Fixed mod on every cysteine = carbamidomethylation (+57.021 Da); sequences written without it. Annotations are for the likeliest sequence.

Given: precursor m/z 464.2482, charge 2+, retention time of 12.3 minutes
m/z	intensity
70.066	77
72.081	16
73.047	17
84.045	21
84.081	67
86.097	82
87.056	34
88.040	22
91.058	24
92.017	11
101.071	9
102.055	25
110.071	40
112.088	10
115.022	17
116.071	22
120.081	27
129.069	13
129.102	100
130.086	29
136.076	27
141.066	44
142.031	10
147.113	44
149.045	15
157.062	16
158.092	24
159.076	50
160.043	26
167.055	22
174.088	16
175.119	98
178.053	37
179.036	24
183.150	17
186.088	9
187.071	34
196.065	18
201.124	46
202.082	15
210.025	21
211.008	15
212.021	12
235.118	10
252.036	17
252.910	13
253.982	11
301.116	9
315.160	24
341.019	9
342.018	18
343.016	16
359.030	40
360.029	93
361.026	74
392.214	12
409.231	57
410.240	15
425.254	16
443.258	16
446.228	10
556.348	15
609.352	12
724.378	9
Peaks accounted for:
y1: 147.113
y3: 315.160
y4: 443.258
y5: 556.348
b2: 187.071
b3: 301.116
y1-H2O: 129.102
y1-NH3: 130.086
y2-NH3: 201.124
y4-H2O: 425.254
a2: 159.076
internal ALKD[-18.0106]: 410.240
imm(E-H2O): 84.045
imm(K-NH3): 84.081
imm(L/I): 86.097
imm(N): 87.056
imm(E): 102.055
Peptide call: GENALKD[-18.0106]AK
Posterior probability: 85%
Elemental formula: C39H66N12O14; Monoisotopic mass: 926.4821 Da; Cleavages seen: 6 of 8; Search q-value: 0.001; Protein: Keratin, type II cytoskeletal 1 (KRT1, P04264); Residues: 433-441; Species: Homo sapiens; Observed mass: 926.482 Da

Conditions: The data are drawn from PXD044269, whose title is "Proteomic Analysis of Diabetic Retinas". The sample derives from Mus musculus. Sample conditions: strain: C57BL/6J; material: retina; extract: global proteome (no glycan enrichment). The protease here was trypsin. Acquisition details: instrument LTQ Orbitrap Velos, fragmentation HCD.